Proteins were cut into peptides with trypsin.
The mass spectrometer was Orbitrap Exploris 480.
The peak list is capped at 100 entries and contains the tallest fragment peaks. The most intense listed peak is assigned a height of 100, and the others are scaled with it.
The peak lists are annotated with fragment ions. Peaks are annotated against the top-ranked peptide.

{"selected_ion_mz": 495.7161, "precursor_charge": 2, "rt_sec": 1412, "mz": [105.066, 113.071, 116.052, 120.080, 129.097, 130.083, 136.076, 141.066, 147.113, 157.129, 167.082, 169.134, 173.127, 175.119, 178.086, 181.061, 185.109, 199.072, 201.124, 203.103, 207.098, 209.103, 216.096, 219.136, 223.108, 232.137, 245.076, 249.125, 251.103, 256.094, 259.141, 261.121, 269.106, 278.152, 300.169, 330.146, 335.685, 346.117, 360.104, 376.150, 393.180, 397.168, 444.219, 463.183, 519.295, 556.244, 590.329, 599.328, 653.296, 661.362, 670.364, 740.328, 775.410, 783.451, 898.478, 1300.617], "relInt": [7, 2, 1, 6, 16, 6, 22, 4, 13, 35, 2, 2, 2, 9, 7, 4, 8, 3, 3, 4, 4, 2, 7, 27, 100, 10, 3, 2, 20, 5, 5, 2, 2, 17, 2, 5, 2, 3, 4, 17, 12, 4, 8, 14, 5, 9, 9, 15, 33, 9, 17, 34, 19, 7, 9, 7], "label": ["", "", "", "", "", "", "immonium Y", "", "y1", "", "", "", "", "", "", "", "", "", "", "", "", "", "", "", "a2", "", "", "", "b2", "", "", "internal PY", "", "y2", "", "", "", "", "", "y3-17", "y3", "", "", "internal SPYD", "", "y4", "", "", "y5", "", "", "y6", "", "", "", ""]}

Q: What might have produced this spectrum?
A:
* SYSPYDMK: 99%

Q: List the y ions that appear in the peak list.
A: y1, y2, y3, y4, y5 and y6.

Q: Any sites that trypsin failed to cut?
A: None.

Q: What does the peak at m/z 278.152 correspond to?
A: For m/z 278.152, the assignment is y2: the last 2 residues (MK), charge 1+.

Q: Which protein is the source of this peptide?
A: Annexin (ANXA2, A0AAD8CE96, Acipenser oxyrinchus), residues 233 to 240.